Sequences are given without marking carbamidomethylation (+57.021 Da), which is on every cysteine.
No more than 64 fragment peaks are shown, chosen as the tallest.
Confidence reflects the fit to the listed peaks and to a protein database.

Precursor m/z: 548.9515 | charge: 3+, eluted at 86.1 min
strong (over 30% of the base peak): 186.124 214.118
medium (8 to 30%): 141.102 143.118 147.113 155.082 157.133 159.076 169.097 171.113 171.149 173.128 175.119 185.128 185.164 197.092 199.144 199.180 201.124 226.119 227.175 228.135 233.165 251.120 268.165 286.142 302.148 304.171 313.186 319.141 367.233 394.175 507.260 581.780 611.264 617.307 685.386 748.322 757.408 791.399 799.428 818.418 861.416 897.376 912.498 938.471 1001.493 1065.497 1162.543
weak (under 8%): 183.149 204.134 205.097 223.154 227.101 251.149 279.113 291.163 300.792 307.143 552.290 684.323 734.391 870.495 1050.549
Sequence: VNVVAPGFIHTDM[+15.9949]TK, firm, 99%
Modifications: oxidation on M13
Error: -0.9 ppm
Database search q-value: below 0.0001
Precursor neutral mass: 1643.833 Da
Labelled peaks:
147.113: y1
611.264: y5
748.322: y6
861.416: y7
1065.497: y9
1162.543: y10
581.780: y10^2+
617.307: y11^2+
214.118: b2
313.186: b3
197.092: b2-NH3
186.124: a2
226.119: internal APG
268.165: internal VAP
302.148: internal PGF
367.233: internal VVAP
552.290: internal PGFIH

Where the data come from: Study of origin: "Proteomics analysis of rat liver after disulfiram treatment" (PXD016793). The sample was obtained from Rattus norvegicus. Conditions of this sample: strain: Sprague-Dawley; material: liver; treatment: none (standard diet alone); dose: 0 mg/kg body weight; medium: standard diet; time: 12 weeks. The proteins had been digested by trypsin. Setup: Q Exactive, HCD.